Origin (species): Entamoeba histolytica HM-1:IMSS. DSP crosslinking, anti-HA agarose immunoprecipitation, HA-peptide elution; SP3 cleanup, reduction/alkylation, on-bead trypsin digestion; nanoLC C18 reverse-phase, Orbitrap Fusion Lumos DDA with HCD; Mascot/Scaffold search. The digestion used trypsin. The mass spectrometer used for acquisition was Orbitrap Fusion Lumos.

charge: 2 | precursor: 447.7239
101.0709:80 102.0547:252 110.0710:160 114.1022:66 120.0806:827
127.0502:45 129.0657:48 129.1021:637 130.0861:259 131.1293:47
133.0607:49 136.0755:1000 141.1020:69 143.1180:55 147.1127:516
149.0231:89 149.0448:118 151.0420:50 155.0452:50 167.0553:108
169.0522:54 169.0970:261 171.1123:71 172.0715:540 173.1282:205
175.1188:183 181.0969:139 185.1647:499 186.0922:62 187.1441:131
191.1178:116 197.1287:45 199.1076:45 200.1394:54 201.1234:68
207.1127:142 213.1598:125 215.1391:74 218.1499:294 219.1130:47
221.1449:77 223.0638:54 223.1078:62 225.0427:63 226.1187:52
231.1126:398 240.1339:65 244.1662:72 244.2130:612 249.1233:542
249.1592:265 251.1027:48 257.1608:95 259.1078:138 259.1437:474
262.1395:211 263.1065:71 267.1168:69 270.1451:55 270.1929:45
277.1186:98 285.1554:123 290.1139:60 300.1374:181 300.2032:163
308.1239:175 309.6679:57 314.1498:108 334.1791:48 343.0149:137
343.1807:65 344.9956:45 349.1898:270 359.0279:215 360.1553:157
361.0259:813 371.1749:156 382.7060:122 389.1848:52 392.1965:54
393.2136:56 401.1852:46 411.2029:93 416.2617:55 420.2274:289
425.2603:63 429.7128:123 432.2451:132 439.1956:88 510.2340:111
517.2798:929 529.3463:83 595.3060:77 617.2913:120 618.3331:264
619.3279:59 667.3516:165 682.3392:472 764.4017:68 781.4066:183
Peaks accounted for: y1 147.1127, y2 218.1499, y3 349.1898, y4 420.2274, y5 517.2798, y5²⁺ 259.1437, y6 618.3331, y6²⁺ 309.6679, b2 277.1186, y1-H2O 129.1021, y1-NH3 130.0861, y2-H2O 200.1394, y2-NH3 201.1234, b2-H2O 259.1078, b3-H2O 360.1553, a1 102.0547, a2 249.1233, TPA internal 270.1451, PAM internal 300.1374, PAMA internal 371.1749, TPAM internal 401.1852, immonium F 120.0806
Leading candidate: EFTPAMAK
Posterior probability: 99%
Lower-ranked matches: none
Molecular formula: C40H63N9O12S
Monoisotopic mass: 893.4317 Da
Bond coverage: 6 of 7
Source protein: pyruvate dehydrogenase (NADP(+)) (EHI_051060, C4LTX6)
Order not fixed by the main ion series: E1-F2